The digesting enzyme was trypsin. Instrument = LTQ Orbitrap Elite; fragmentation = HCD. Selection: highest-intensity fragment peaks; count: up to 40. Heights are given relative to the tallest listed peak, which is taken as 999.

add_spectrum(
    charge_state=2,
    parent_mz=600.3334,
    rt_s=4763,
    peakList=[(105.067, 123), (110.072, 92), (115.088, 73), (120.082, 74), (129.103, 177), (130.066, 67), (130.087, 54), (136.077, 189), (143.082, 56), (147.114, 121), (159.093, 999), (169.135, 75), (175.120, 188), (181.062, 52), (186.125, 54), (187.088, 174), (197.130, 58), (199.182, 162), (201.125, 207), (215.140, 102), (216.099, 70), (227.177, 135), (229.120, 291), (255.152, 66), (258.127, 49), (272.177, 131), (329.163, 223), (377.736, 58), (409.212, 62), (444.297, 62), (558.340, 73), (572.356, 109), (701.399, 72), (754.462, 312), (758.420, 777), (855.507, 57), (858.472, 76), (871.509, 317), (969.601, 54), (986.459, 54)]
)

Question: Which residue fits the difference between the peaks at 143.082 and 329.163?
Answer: Taking the difference yields 186.081, in agreement with tryptophan (W), residue mass 186.079.

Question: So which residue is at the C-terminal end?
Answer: Arginine (R)

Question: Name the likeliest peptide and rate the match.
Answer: AAWLGEQGVIR, probability 99%

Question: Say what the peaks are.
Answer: 175.120 (y1); 444.297 (y4); 572.356 (y5); 701.399 (y6); 758.420 (y7); 871.509 (y8); 143.082 (b2); 329.163 (b3); 115.088 (a2); 258.127 (AW internal); 159.093 (W immonium)

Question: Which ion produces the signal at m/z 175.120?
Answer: m/z 175.120 is labelled y1, which refers to the last residue (R), charge 1+.

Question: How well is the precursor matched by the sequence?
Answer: The calculated value is m/z 600.3302, and the resulting error is +5.3 ppm.